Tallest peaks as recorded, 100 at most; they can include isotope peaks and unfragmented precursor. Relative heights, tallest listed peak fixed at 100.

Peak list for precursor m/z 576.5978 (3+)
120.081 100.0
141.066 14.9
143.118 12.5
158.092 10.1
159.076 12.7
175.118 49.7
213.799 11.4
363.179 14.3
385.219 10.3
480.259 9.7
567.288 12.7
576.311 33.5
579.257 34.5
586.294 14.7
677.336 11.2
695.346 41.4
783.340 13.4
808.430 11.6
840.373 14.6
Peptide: RLDSNTGGSGGFSEGMR, probability 0.90
Chemical formula: C68H110N24O27S | Theoretical neutral mass: 1726.7693 Da | Matched intensity: 67% | Cleavages seen: 7 of 16 | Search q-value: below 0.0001 | Measured neutral mass: 1726.772 Da | Stretches of unproven order: R1-D3, S4-N5, T6-S9, G11-F12, S13-E14, G15-M16
Peak annotations: immonium F 120.08, y1 175.12, y5 579.26, int(TG-H2O) 141.07, b5 586.29, y8 840.37, y3 363.18, y7 783.34, int(TG) 159.08, b3 385.22, y1-NH3 158.09

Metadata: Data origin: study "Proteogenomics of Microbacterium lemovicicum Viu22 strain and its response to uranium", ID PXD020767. Source organism: Microbacterium sp. LEw-1055. Recorded for this sample: strain: Viu22. Protein digestion was performed with trypsin. Data were collected on Q Exactive HF.